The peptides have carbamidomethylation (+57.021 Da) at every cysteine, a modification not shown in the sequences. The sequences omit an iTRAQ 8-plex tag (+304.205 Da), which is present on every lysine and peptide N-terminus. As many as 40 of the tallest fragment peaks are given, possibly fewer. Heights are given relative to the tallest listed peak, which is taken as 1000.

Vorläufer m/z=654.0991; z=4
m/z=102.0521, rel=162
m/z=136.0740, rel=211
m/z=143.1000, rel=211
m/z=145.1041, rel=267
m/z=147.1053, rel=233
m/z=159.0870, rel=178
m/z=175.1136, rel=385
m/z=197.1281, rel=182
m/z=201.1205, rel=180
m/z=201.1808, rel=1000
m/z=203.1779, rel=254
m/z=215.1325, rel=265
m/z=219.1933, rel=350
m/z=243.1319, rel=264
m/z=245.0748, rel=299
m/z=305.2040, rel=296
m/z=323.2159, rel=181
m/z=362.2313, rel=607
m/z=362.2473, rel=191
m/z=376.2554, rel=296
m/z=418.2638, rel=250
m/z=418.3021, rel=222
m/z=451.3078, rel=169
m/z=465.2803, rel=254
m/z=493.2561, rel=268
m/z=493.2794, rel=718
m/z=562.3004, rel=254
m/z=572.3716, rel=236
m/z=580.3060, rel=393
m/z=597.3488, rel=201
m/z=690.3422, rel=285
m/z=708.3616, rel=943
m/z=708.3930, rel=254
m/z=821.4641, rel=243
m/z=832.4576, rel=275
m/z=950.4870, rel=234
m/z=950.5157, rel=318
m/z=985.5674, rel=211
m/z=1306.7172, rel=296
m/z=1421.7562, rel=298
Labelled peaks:
| m/z | ion |
|---|---|
| 418.2638 | y4++ |
| 1306.7172 | y8 |
| 1421.7562 | y9 +D |
| 832.4576 | y11++ +LE |
| 362.2313 | b1 +G |
| 493.2794 | b2 +M |
| 580.3060 | b3 +S |
| 708.3616 | b4 +Q |
| 821.4641 | b5 +L |
| 950.4870 | b6 +E |
| 562.3004 | b3-H2O |
| 690.3422 | b4-H2O |
| 465.2803 | a2 |
| 243.1319 | internal LE |
| 245.0748 | internal ED |
Ranking:
  GMSQLELEDEVQDDLKR 99%
Modifications: only the fixed ones
Mass error: +3.7 ppm
Intensity explained: 46%
Stretches of unproven order: L7-E8, E10-D13, D14-R17

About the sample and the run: The sample was sourced from Arachis hypogaea. Experimental condition: run type: fraction series; material: shell; extract: high-pH reversed-phase peptide fraction; itraq channels: mixed treatment conditions. Protease for the digest: trypsin. Measurements were performed with TripleTOF 5600 as the instrument.